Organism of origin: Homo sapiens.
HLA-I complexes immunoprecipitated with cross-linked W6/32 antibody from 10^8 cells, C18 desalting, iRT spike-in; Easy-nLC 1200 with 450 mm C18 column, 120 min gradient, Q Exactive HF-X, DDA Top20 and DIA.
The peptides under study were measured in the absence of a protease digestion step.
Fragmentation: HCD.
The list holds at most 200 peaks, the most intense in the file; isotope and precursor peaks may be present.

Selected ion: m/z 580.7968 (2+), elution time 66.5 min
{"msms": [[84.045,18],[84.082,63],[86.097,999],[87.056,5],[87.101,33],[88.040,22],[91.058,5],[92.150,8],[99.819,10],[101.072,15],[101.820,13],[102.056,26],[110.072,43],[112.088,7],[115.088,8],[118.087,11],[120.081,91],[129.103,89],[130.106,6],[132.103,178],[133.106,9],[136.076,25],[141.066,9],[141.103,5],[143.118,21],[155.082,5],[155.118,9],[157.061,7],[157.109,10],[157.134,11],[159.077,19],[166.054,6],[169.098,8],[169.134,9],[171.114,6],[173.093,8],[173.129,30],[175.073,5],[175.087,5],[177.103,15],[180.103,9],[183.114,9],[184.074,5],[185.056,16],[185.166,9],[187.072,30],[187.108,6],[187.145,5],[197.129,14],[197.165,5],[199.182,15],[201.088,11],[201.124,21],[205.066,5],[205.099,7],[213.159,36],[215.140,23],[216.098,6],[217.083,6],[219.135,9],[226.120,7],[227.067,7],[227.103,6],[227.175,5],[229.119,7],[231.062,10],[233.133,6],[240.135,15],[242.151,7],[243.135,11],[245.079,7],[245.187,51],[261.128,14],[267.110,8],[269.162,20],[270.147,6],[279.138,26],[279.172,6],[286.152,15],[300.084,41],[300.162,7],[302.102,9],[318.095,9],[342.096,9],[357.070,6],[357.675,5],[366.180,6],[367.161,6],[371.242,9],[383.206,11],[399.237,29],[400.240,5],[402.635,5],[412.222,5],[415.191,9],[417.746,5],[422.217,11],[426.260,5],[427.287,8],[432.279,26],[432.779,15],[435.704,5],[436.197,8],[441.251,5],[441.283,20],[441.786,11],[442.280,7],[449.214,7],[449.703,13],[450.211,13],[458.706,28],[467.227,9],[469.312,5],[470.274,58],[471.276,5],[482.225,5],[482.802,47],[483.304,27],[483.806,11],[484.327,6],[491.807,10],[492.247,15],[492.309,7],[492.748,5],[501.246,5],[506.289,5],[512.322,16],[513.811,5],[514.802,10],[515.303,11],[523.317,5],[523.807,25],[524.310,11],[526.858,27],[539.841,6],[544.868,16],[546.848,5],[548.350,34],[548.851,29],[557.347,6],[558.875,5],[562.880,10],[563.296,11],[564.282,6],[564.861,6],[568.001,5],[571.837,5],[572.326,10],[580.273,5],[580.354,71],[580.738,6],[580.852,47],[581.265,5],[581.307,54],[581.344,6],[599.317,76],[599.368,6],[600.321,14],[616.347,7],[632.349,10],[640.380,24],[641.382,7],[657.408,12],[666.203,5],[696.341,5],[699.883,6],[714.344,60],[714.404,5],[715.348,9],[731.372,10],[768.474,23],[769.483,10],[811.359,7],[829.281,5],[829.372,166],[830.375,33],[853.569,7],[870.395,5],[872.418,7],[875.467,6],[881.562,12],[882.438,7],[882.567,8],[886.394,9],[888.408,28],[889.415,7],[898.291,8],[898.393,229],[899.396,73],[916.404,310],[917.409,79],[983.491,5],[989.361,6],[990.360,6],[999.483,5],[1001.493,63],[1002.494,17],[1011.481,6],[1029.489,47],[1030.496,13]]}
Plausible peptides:
#1 RELAEDDSIL	0.99
Modifications: none; Molecular formula: C48H81N13O20; Theoretical neutral mass: 1159.5721 Da; Error: +6.0 ppm; Share of listed intensity explained: 61%; Cleavages seen: 8 of 9; Protein: ATP synthase F(0) complex subunit e, mitochondrial (ATP5ME, P56385); Species: Homo sapiens; Observed mass: 1159.579 Da
Fragment annotation: E-18 immonium at 84.045; L/I immonium at 86.097; L/I immonium iso1 at 87.101; D immonium at 88.040; E immonium at 102.056; R-17 immonium at 112.088; y1 at 132.103; y1 iso1 at 133.106; int. AE-28 at 173.093; int. SI-28 at 173.129; int. SI-18 at 183.114; int. AE at 201.088; int. SI at 201.124; int. EL-28 at 215.140; int. ED-28 at 217.083; int. ED-18 at 227.067; y2-18 at 227.175; int. DD at 231.062; int. EL at 243.135; int. ED at 245.079; y2 at 245.187; b2 at 286.152; int. DDS-18 at 300.084; b5^2 at 300.162; int. DDS at 318.095; b6^2 at 357.675; a3 at 371.242; b3 at 399.237; b3 iso1 at 400.240; b7^2 at 415.191; a4 at 442.280; b8-18^2 at 449.703; b8^2 at 458.706; b4 at 470.274; b4 iso1 at 471.276; b5 at 599.317; b5 iso1 at 600.321; b6-18 at 696.341; b6 at 714.344; b6 iso1 at 715.348; b7-18 at 811.359; b7 at 829.372; b7 iso1 at 830.375; a8 at 888.408; a8 iso1 at 889.415; b8-18 at 898.393; b8-18 iso1 at 899.396; b8 at 916.404; b8 iso1 at 917.409; a9 at 1001.493; a9 iso1 at 1002.494; b9-18 at 1011.481; b9 at 1029.489; b9 iso1 at 1030.496